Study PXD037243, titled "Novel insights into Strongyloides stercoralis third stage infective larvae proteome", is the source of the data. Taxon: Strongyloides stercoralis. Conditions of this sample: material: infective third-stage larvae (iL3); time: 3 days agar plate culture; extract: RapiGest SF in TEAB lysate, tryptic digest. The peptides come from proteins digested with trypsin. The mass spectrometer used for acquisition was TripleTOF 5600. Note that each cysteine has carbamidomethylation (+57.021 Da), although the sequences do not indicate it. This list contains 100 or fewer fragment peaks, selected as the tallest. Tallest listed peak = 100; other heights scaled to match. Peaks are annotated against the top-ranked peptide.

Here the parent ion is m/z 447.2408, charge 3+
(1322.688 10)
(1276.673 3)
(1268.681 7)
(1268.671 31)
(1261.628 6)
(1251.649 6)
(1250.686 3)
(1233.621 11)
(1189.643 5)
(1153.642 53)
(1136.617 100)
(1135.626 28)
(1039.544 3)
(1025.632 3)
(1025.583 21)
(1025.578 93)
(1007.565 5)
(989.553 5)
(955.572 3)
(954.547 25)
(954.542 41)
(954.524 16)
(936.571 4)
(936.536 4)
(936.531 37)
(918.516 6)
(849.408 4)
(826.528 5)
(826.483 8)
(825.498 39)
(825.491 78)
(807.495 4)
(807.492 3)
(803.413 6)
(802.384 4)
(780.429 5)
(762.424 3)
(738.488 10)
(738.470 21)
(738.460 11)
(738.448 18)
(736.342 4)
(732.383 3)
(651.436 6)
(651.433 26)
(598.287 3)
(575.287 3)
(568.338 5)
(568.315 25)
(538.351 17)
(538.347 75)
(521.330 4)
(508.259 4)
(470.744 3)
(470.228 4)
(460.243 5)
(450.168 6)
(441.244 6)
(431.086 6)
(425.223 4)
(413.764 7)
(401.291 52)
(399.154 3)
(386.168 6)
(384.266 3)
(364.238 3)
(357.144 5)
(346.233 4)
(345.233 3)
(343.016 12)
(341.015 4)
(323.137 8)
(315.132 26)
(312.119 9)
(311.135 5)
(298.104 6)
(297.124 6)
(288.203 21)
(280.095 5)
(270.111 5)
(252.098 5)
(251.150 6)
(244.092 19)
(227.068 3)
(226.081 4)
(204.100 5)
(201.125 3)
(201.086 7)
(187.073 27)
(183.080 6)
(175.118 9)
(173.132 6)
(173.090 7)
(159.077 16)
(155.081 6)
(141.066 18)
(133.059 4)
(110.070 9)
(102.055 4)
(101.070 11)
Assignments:
Imm-Q	101.070
Imm-E	102.055
Imm-H	110.070
a2	159.077
y1	175.118
b2	187.073
AE internal	201.086
SL internal	201.125
DQ internal	244.092
LH internal	251.150
y2	288.203
b3-H2O	297.124
b3-NH3	298.104
b3	315.132
LHL internal	364.238
y3-NH3	384.266
b4	386.168
y3	401.291
y4-NH3	521.330
y4	538.347
y10-H2O++	568.315
y5	651.433
y6	738.460
y7-H2O	807.492
y7	825.491
y8-H2O	936.531
y8	954.542
y9-H2O	1007.565
y9	1025.578
y10-H2O	1135.626
y10-NH3	1136.617
y10	1153.642
y11-NH3	1251.649
y11	1268.671
Best hit: ADQAESSLHLLR (near certain, 99%)
Modifications: none | Calculated mass: 1338.6892 Da | Cleavages seen: 11 of 11 | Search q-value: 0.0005 | Observed mass: 1338.701 Da | Residues the ladder does not order: none